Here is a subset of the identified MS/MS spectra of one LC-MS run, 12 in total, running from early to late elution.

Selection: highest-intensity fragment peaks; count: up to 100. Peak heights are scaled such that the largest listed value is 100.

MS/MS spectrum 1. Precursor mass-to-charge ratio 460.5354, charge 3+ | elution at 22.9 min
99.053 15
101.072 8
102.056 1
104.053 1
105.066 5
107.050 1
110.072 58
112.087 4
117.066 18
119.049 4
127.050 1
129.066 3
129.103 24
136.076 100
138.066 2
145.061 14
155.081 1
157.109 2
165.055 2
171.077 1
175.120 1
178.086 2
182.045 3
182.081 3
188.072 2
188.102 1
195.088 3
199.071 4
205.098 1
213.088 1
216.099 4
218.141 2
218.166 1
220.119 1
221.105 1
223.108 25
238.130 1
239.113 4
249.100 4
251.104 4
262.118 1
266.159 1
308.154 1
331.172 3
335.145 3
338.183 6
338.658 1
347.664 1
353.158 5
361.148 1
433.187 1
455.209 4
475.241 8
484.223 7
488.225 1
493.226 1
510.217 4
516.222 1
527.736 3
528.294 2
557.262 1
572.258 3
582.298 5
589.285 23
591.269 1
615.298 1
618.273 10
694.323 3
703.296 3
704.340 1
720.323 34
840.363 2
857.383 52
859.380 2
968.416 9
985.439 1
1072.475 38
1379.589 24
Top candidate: GSYSQHMNHRY
Est. probability: 0.99
Calculated monoisotopic mass: 1378.5837 Da
Share of listed intensity explained: 77%
Measured neutral mass: 1378.584 Da
Ions assigned: 182.081 [y1], 338.183 [y2], 475.241 [y3], 589.285 [y4], 720.323 [y5], 857.383 [y6], 985.439 [y7], 493.226 [y7²⁺], 1072.475 [y8], 618.273 [y9²⁺], 145.061 [b2], 572.258 [y4-NH3], 703.296 [y5-NH3], 840.363 [y6-NH3], 968.416 [y7-NH3], 527.736 [y8-H2O²⁺], 127.050 [b2-H2O], 117.066 [a2], 1379.589 [precursor], 188.102 [int(SQ-CO)], 216.099 [int(SQ)], 223.108 [int(SY-CO)], 251.104 [int(SY)], 335.145 [int(SQH-H2O)], 353.158 [int(SQH)], 516.222 [int(YSQH)], 101.072 [immonium Q], 104.053 [immonium M], 110.072 [immonium H], 112.087 [immonium R-NH3], 136.076 [immonium Y]

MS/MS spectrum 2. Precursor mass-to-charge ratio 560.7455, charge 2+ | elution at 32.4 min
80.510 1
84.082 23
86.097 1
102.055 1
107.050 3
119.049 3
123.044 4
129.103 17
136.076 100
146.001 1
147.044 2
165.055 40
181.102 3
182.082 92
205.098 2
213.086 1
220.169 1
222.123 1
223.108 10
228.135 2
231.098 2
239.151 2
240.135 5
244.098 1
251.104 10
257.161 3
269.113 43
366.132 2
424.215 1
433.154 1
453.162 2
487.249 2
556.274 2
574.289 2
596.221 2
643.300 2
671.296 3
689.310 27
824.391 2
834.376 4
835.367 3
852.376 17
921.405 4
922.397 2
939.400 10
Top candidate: KQTESDYSY
Est. probability: 0.99
Calculated monoisotopic mass: 1119.4720 Da
Share of listed intensity explained: 77%
Protein: UDP-glucose:glycoprotein glucosyltransferase 2 (UGGT2, Q9NYU1)
Measured neutral mass: 1119.476 Da
Ions assigned: 182.082 [y1], 269.113 [y2], 257.161 [b2], 487.249 [b4], 574.289 [b5], 689.310 [b6], 852.376 [b7], 939.400 [b8], 251.104 [y2-H2O], 239.151 [b2-H2O], 240.135 [b2-NH3], 556.274 [b5-H2O], 671.296 [b6-H2O], 921.405 [b8-H2O], 213.086 [int(TE-H2O)], 231.098 [int(TE)], 366.132 [int(SDY)], 433.154 [int(TESD)], 453.162 [int(SDYS)], 84.082 [immonium K-NH3], 102.055 [immonium E], 136.076 [immonium Y]

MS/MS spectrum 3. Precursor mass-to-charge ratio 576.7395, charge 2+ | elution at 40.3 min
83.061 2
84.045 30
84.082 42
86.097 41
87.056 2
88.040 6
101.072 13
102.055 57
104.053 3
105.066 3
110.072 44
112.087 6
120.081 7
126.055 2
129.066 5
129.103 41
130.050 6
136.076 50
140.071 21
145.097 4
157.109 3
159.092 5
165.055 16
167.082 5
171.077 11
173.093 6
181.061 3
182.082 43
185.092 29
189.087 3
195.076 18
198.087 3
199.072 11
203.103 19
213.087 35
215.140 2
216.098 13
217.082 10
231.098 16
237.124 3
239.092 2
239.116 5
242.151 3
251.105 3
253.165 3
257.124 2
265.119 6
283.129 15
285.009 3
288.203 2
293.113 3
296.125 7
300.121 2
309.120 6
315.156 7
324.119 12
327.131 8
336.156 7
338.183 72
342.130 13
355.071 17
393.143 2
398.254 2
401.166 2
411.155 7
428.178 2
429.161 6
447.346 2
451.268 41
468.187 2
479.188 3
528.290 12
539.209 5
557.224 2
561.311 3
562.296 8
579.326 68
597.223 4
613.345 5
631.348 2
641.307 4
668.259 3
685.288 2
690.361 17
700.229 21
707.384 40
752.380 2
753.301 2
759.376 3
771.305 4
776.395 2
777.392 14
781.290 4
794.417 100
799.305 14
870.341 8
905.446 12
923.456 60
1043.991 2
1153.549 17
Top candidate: HTNDECVATY
Est. probability: 0.95
Calculated monoisotopic mass: 1151.4553 Da
Share of listed intensity explained: 24%
Protein: Aminoacyl tRNA synthase complex-interacting multifunctional protein 1 (AIMP1, Q12904)
Measured neutral mass: 1151.464 Da
Ions assigned: 182.082 [y1], 283.129 [y2], 685.288 [y6], 239.116 [b2], 468.187 [b4], 597.223 [b5], 700.229 [b6], 799.305 [b7], 870.341 [b8], 265.119 [y2-H2O], 336.156 [y3-H2O], 781.290 [b7-H2O], 771.305 [a7], 84.045 [immonium E-H2O], 87.056 [immonium N], 88.040 [immonium D], 102.055 [immonium E], 110.072 [immonium H], 136.076 [immonium Y]

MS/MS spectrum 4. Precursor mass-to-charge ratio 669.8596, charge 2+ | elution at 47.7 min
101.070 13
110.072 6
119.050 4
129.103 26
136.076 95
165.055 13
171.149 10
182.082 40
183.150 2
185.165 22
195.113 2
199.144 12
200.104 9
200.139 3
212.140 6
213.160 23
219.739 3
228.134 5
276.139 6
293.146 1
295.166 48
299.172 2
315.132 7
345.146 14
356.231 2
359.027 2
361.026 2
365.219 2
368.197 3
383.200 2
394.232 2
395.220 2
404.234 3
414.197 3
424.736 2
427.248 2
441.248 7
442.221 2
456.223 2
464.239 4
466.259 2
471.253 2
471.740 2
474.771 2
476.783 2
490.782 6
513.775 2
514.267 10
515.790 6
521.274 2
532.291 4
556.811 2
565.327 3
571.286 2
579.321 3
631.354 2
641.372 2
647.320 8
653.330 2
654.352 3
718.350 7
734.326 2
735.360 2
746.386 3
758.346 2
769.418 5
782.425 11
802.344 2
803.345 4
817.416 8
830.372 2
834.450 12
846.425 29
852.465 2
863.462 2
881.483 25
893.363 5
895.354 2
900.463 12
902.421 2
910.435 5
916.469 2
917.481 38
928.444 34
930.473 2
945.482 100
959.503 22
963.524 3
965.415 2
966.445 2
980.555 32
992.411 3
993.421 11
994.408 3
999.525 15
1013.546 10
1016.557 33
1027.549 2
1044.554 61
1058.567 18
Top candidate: KM[+15.9949]KQDAQVVLY
Est. probability: 0.99
Calculated monoisotopic mass: 1337.7013 Da
Share of listed intensity explained: 69%
Protein: DNA-dependent protein kinase catalytic subunit (PRKDC, P78527)
Measured neutral mass: 1337.705 Da
Ions assigned: 182.082 [y1], 295.166 [y2], 394.232 [y3], 276.139 [b2], 404.234 [b3], 532.291 [b4], 647.320 [b5], 718.350 [b6], 846.425 [b7], 945.482 [b8], 1044.554 [b9], 579.321 [b10²⁺], 917.481 [y8-H2O], 212.140 [b2-CH4SO], 881.483 [b8-CH4SO], 928.444 [b8-NH3], 464.239 [b8-H2O²⁺], 980.555 [b9-CH4SO], 513.775 [b9-H2O²⁺], 514.267 [b9-NH3²⁺], 1016.557 [a9], 171.149 [int(VV-CO)], 185.165 [int(VL-CO)], 199.144 [int(VV)], 200.104 [int(AQ)], 200.139 [int(QV-CO)], 213.160 [int(VL)], 228.134 [int(QV)], 299.172 [int(AQV)], 315.132 [int(QDA)], 414.197 [int(DAQV)], 101.070 [immonium Q], 136.076 [immonium Y]

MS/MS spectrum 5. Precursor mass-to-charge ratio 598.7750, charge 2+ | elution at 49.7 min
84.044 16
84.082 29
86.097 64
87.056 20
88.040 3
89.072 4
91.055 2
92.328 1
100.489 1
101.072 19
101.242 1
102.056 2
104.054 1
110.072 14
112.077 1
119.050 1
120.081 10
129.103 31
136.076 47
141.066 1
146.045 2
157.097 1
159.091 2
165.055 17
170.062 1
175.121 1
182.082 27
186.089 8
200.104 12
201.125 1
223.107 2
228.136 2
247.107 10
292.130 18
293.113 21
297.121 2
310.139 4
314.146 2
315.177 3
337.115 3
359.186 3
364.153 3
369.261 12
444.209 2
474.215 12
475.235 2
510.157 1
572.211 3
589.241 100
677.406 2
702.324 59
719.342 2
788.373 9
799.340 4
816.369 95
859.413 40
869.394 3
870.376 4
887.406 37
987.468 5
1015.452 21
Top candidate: RMADDLNAQY
Est. probability: 0.99
Calculated monoisotopic mass: 1195.5292 Da
Share of listed intensity explained: 80%
Protein: Bcl-2-binding component 3, isoforms 1/2 (BBC3, Q9BXH1)
Measured neutral mass: 1195.535 Da
Ions assigned: 182.082 [y1], 310.139 [y2], 359.186 [b3], 474.215 [b4], 589.241 [b5], 702.324 [b6], 816.369 [b7], 887.406 [b8], 444.209 [b8²⁺], 1015.452 [b9], 292.130 [y2-H2O], 293.113 [y2-NH3], 364.153 [y3-NH3], 572.211 [b5-NH3], 799.340 [b7-NH3], 869.394 [b8-H2O], 870.376 [b8-NH3], 788.373 [a7], 859.413 [a8], 987.468 [a9], 186.089 [int(NA)], 200.104 [int(AQ)], 228.136 [int(LN)], 314.146 [int(NAQ)], 84.044 [immonium Q-NH3], 86.097 [immonium L/I], 87.056 [immonium N], 88.040 [immonium D], 101.072 [immonium Q], 104.054 [immonium M], 136.076 [immonium Y]

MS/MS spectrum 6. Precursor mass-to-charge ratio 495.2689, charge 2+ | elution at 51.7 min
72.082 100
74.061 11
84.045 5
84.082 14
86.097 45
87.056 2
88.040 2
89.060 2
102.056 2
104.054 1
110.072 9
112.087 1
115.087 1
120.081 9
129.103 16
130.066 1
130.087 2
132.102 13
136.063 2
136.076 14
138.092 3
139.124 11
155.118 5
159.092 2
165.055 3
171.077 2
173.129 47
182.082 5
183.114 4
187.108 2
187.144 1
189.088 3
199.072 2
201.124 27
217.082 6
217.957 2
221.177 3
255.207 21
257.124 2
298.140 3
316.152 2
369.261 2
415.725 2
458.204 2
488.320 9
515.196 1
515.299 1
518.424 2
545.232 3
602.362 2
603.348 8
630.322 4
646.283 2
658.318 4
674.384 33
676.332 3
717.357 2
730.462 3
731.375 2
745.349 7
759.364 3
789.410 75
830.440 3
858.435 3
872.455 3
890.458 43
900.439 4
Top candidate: VTDADRSIL
Est. probability: 0.99
Calculated monoisotopic mass: 988.5189 Da
Share of listed intensity explained: 73%
Protein: General transcription factor II-I (GTF2I, P78347)
Measured neutral mass: 988.523 Da
Ions assigned: 132.102 [y1], 488.320 [y4], 603.348 [y5], 674.384 [y6], 789.410 [y7], 890.458 [y8], 201.124 [b2], 316.152 [b3], 658.318 [b6], 745.349 [b7], 858.435 [b8], 872.455 [y8-H2O], 183.114 [b2-H2O], 298.140 [b3-H2O], 173.129 [a2], 630.322 [a6], 717.357 [a7], 830.440 [a8], 189.088 [int(TD-CO)], 199.072 [int(TD-H2O)], 217.082 [int(TD)], 458.204 [int(DADR)], 72.082 [immonium V], 74.061 [immonium T], 86.097 [immonium L/I], 88.040 [immonium D], 112.087 [immonium R-NH3]

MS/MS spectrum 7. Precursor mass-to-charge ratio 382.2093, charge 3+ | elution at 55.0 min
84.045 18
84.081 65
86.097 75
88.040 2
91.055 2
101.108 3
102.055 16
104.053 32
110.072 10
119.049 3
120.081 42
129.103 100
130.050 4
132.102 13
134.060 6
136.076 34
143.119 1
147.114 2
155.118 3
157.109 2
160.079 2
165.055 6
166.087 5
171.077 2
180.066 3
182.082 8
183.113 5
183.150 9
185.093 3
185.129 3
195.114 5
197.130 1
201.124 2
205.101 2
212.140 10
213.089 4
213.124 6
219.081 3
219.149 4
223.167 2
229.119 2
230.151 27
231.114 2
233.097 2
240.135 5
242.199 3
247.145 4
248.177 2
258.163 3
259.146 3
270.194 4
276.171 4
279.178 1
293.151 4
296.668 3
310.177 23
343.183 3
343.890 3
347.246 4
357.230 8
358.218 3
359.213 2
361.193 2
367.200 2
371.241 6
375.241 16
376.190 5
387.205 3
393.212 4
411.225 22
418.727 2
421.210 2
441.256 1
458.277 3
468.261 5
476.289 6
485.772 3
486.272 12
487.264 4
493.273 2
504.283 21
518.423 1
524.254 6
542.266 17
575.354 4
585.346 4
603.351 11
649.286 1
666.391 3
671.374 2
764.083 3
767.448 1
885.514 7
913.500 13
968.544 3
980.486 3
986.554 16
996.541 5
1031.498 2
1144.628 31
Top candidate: KFVEVMTKY
Est. probability: 0.99
Calculated monoisotopic mass: 1143.5998 Da
Share of listed intensity explained: 45%
Protein: Syntaxin-3 (STX3, Q13277)
Measured neutral mass: 1143.606 Da
Ions assigned: 182.082 [y1], 310.177 [y2], 411.225 [y3], 542.266 [y4], 276.171 [b2], 375.241 [b3], 504.283 [b4], 603.351 [b5], 293.151 [y2-NH3], 393.212 [y3-H2O], 524.254 [y4-H2O], 258.163 [b2-H2O], 259.146 [b2-NH3], 357.230 [b3-H2O], 486.272 [b4-H2O], 585.346 [b5-H2O], 101.108 [a1], 248.177 [a2], 347.246 [a3], 476.289 [a4], 575.354 [a5], 343.183 [int(MTK-H2O)], 361.193 [int(MTK)], 376.190 [int(FVE)], 84.045 [immonium E-H2O], 84.081 [immonium K-NH3], 102.055 [immonium E], 104.053 [immonium M], 120.081 [immonium F], 136.076 [immonium Y]

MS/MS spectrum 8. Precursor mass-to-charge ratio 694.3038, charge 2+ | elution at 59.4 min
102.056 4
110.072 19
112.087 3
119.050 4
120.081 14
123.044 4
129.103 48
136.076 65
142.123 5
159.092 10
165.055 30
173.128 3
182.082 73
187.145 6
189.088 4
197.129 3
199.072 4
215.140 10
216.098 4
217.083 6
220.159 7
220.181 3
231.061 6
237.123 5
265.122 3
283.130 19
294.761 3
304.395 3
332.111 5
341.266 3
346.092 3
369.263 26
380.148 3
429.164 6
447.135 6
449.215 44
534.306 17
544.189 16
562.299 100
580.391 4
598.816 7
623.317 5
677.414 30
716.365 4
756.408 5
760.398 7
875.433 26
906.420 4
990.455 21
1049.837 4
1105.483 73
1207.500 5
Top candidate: RYELPTDDDTY
Est. probability: 0.98
Calculated monoisotopic mass: 1386.5939 Da
Share of listed intensity explained: 65%
Protein: E3 ubiquitin-protein ligase RNF181 (RNF181, Q9P0P0)
Measured neutral mass: 1386.593 Da
Ions assigned: 182.082 [y1], 283.130 [y2], 449.215 [b3], 562.299 [b4], 760.398 [b6], 875.433 [b7], 990.455 [b8], 1105.483 [b9], 265.122 [y2-H2O], 380.148 [y3-H2O], 534.306 [a4], 189.088 [int(TD-CO)], 199.072 [int(TD-H2O)], 217.083 [int(TD)], 231.061 [int(DD)], 332.111 [int(TDD)], 346.092 [int(DDD)], 429.164 [int(PTDD)], 447.135 [int(TDDD)], 544.189 [int(PTDDD)], 102.056 [immonium E], 112.087 [immonium R-NH3], 136.076 [immonium Y]

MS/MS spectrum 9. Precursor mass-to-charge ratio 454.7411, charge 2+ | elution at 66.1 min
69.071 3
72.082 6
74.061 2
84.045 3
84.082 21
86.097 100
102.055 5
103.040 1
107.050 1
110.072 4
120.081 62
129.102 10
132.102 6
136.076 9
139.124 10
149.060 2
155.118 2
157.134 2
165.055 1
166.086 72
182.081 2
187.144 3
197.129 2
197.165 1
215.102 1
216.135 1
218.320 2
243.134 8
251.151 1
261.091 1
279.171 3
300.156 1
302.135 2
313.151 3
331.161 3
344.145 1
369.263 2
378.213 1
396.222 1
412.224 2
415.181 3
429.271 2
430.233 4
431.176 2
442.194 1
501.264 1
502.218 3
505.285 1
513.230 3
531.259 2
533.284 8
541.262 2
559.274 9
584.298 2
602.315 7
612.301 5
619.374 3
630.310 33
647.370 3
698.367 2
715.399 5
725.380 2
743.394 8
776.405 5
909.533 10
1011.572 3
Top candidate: KSDVEAIF
Est. probability: 0.99
Calculated monoisotopic mass: 907.4651 Da
Share of listed intensity explained: 74%
Measured neutral mass: 907.468 Da
Ions assigned: 166.086 [y1], 279.171 [y2], 216.135 [b2], 331.161 [b3], 430.233 [b4], 559.274 [b5], 630.310 [b6], 743.394 [b7], 313.151 [b3-H2O], 412.224 [b4-H2O], 541.262 [b5-H2O], 612.301 [b6-H2O], 725.380 [b7-H2O], 602.315 [a6], 715.399 [a7], 215.102 [int(DV)], 300.156 [int(VEA)], 302.135 [int(SDV)], 344.145 [int(DVE)], 415.181 [int(DVEA)], 431.176 [int(SDVE)], 72.082 [immonium V], 84.045 [immonium E-H2O], 84.082 [immonium K-NH3], 86.097 [immonium L/I], 102.055 [immonium E], 120.081 [immonium F]

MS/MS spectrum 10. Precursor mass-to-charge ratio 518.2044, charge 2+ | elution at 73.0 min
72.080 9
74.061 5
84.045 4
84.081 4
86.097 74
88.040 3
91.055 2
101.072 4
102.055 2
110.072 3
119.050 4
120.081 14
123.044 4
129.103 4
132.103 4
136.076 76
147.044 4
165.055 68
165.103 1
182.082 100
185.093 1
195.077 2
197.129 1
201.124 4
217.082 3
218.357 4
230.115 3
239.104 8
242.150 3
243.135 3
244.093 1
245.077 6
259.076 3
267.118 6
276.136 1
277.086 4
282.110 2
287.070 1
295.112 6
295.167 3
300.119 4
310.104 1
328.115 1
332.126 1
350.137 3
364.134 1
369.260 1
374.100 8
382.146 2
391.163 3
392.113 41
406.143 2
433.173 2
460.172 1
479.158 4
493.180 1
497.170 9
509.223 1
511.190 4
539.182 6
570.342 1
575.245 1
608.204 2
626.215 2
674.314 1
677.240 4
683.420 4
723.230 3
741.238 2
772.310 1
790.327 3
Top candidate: DEM[+15.9949]FSDIY
Est. probability: 0.99
Calculated monoisotopic mass: 1034.3903 Da
Share of listed intensity explained: 69%
Protein: Translationally-controlled tumor protein (TPT1, P13693)
Measured neutral mass: 1034.394 Da
Ions assigned: 182.082 [y1], 295.167 [y2], 245.077 [b2], 392.113 [b3], 539.182 [b4], 626.215 [b5], 741.238 [b6], 328.115 [b3-CH4SO], 374.100 [b3-H2O], 608.204 [b5-H2O], 677.240 [b6-CH4SO], 723.230 [b6-H2O], 790.327 [b7-CH4SO], 88.040 [a1], 217.082 [a2], 511.190 [a4], 259.076 [int(EM[+15.9949]-H2O)], 267.118 [int(M[+15.9949]F-CO)], 277.086 [int(EM[+15.9949])], 295.112 [int(M[+15.9949]F)], 332.126 [int(FSD-H2O)], 350.137 [int(FSD)], 364.134 [int(M[+15.9949]FS-H2O)], 382.146 [int(M[+15.9949]FS)], 497.170 [int(M[+15.9949]FSD)], 84.045 [immonium E-H2O], 86.097 [immonium L/I], 102.055 [immonium E], 120.081 [immonium F], 136.076 [immonium Y]

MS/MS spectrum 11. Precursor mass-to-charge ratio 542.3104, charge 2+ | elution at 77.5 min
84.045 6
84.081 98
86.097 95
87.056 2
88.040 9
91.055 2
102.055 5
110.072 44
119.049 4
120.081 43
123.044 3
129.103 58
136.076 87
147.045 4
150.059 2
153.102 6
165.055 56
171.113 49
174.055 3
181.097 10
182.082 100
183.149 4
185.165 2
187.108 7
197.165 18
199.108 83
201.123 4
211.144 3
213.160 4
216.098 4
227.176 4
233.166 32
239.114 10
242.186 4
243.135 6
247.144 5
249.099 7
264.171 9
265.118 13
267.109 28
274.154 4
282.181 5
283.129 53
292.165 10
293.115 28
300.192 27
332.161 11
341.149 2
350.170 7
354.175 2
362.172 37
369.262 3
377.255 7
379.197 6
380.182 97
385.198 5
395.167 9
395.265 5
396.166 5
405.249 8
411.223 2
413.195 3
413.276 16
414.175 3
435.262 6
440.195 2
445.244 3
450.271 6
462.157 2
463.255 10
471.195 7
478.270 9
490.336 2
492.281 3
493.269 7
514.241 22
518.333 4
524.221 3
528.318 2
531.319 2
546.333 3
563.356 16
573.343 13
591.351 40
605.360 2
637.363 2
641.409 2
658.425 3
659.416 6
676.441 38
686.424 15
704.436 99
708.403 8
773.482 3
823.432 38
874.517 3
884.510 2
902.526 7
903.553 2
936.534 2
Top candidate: KYSVLLPTY
Est. probability: 0.99
Calculated monoisotopic mass: 1082.6012 Da
Share of listed intensity explained: 65%
Protein: Dolichol-phosphate mannosyltransferase subunit 1 (DPM1, O60762)
Measured neutral mass: 1082.606 Da
Ions assigned: 182.082 [y1], 283.129 [y2], 380.182 [y3], 493.269 [y4], 292.165 [b2], 379.197 [b3], 478.270 [b4], 591.351 [b5], 704.436 [b6], 265.118 [y2-H2O], 274.154 [b2-H2O], 362.172 [b3-NH3], 573.343 [b5-H2O], 686.424 [b6-H2O], 264.171 [a2], 450.271 [a4], 563.356 [a5], 676.441 [a6], 171.113 [int(PT-CO)], 181.097 [int(PT-H2O)], 183.149 [int(LP-CO)], 185.165 [int(VL-CO)], 187.108 [int(SV)], 199.108 [int(PT)], 211.144 [int(LP)], 213.160 [int(VL)], 227.176 [int(LL)], 282.181 [int(SVL-H2O)], 300.192 [int(SVL)], 332.161 [int(YSV-H2O)], 350.170 [int(YSV)], 413.276 [int(SVLL)], 463.255 [int(YSVL)], 84.081 [immonium K-NH3], 86.097 [immonium L/I], 136.076 [immonium Y]

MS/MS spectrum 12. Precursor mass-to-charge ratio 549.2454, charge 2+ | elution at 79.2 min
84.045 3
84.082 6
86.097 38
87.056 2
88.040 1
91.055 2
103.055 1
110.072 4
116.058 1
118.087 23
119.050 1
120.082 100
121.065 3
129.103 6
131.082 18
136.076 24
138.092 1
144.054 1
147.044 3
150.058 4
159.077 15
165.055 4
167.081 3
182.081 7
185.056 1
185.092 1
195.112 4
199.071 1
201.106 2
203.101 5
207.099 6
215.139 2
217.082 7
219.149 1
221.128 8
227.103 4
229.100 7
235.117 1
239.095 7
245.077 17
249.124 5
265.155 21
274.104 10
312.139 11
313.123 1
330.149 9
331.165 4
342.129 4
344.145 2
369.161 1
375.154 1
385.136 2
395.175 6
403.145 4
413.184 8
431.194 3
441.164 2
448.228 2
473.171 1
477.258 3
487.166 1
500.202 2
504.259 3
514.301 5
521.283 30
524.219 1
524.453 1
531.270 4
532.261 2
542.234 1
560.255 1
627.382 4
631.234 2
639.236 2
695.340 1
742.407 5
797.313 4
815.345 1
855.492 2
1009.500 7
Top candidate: SADEPMTTFV
Est. probability: 0.99
Calculated monoisotopic mass: 1096.4747 Da
Share of listed intensity explained: 44%
Measured neutral mass: 1096.476 Da
Ions assigned: 118.087 [y1], 265.155 [y2], 695.340 [y6], 159.077 [b2], 274.104 [b3], 403.145 [b4], 500.202 [b5], 631.234 [b6], 385.136 [b4-H2O], 131.082 [a2], 375.154 [a4], 312.139 [int(PMT-H2O)], 330.149 [int(PMT)], 342.129 [int(DEP)], 431.194 [int(PMTT)], 473.171 [int(DEPM)], 84.045 [immonium E-H2O], 88.040 [immonium D], 120.082 [immonium F]

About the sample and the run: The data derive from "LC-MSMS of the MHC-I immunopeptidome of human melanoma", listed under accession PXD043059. Species of origin: Homo sapiens. Experimental condition: extract: MHC class I immunoprecipitated peptides. Data were acquired on peptides that had not been treated with a protease. Spectrometer: orbitrap.